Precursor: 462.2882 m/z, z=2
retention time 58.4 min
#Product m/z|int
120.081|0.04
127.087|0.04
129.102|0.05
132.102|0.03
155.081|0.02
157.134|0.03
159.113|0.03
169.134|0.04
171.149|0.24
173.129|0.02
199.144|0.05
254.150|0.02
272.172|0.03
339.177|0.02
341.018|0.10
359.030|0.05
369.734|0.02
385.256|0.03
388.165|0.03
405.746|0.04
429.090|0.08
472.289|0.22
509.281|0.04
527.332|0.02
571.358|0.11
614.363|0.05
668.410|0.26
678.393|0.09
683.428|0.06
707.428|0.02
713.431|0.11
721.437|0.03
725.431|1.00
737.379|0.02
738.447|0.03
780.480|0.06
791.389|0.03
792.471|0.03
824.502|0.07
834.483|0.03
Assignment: VVGPVSLPR [confident, 99%]
Mods: none | Error: +2.0 ppm | Intensity explained: 65% | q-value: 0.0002 | Protein: A-kinase anchor protein 13 (AKAP13, Q12802) | Taxon: Homo sapiens | Observed mass: 922.562 Da
Marked peaks: int(GP-CO) 127.09, int(GP) 155.08, a2 171.15, b2 199.14, int(VGP) 254.15, y2 272.17, y3 385.26, y4 472.29, y5 571.36, y6 668.41, y7-H2O 707.43, y7 725.43, y8 824.50

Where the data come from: Material from Homo sapiens was analysed. Sample conditions: material: primary tumor tissue (colon); clinical group: colorectal adenocarcinoma; extract: HLA class I peptides (W6/32 immunoprecipitation). Proteolytic digestion was not part of the sample preparation. Acquisition instrument: Orbitrap Ascend.